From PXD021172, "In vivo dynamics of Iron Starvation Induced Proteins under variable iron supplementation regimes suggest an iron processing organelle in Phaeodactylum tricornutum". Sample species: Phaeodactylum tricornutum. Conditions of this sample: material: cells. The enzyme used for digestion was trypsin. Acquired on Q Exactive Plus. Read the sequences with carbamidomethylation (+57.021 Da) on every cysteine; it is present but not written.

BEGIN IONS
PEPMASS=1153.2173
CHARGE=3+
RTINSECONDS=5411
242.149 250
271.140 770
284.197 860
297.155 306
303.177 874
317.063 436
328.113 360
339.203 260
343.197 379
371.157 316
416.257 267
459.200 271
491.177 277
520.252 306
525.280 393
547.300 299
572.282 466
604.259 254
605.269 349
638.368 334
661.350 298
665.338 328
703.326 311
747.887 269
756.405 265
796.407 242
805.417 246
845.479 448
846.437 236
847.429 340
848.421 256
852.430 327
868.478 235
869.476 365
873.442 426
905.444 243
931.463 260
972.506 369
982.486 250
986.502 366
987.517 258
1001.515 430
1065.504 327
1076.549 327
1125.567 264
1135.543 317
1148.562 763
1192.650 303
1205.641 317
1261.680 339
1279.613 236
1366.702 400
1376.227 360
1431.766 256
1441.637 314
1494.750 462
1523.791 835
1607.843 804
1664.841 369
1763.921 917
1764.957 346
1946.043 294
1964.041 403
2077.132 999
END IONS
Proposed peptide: ILGVPDDYLVGIVPASDTGAYEM[Oxidation]AM[Oxidation]WNMLGAR - 90%
Modified residues: oxidation on M23 and oxidation on M25 | Molecular formula: C153H237N37O48S3 | Bonds covered: 9 of 31 | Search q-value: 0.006 | Stretches of unproven order: I1-G3, V4-Y8, V10-M23, A24-M25, G30-R32
Assigned peaks:
b3: 284.20
y3: 303.18
y4: 416.26
y5: 547.30
y6: 661.35
y7: 847.43
b8: 873.44
b9: 986.50
y9: 1065.50
Looks chimeric with: AAQMGILALMVHEQLGVSLIPN [z=2] - b3 271.14, y3 343.20, b5 459.20, b6 572.28, b8 756.41